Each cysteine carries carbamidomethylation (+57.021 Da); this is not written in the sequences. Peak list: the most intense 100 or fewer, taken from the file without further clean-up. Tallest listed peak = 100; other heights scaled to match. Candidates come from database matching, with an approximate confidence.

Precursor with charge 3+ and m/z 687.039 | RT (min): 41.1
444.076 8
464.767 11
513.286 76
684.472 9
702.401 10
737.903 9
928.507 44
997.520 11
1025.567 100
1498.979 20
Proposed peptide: IQVGVFSATMPPEALEITR [0.60]; else something else [0.40]
Measured neutral mass: 2058.095 Da
Peak identities: 464.767: y8++, 513.286: y9++, 702.401: y6, 928.507: y8, 1025.567: y9

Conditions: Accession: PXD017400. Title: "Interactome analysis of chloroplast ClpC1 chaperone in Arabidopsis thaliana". Sample organism: Arabidopsis thaliana. Conditions of this sample: material: rosette leaf, StrepTactin affinity eluate. Enzyme used for proteolysis: trypsin. Recorded on Q Exactive.